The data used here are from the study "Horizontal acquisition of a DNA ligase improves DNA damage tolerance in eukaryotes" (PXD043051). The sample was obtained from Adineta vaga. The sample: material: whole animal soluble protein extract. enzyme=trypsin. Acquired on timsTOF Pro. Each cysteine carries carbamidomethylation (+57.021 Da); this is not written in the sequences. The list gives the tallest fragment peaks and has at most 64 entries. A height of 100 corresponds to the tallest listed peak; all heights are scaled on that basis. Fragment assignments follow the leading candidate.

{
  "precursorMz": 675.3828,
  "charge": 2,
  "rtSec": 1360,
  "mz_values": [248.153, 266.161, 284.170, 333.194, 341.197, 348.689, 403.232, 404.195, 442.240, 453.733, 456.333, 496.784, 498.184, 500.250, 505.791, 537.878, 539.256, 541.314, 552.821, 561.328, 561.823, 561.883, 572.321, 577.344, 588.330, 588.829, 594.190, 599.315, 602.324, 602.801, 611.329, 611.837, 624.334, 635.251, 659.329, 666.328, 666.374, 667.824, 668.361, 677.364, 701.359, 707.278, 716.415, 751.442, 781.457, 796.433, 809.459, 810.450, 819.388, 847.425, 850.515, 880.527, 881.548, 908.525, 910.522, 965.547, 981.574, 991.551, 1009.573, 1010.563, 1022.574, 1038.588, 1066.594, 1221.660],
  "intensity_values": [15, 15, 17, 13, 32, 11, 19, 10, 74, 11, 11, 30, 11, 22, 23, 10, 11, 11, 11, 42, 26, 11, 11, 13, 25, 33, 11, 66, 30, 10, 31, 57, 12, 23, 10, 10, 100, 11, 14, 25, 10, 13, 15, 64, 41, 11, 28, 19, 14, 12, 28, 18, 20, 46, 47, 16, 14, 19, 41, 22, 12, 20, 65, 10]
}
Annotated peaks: y2 +HK (284.170), y3 +G (341.197), y4 +T (442.240), y5 +V (541.314), y7 +PL (751.442), y8 +V (850.515), y9 +D (965.547), y10++ +R (561.328), b4 (500.250), b5 +V (599.315), b6++ +P (348.689), b7 +L (809.459), b8 +V (908.525), b9 +T (1009.573), b10 +G (1066.594), b11++ +H (602.324), y2-H2O (266.161), y10-NH3++ (552.821), b9-H2O (991.551), b9-NH3++ (496.784), a7 (781.457), a8 (880.527), a9 (981.574), parent-H2O++ (666.374)
Best candidate: IDRDVPLVTGHK [confident, 99%]
Monoisotopic mass: 1348.7463 Da | Matched intensity: 55% | Backbone bonds with an ion: 10 of 11 | Order not shown by the fragments: I1-D2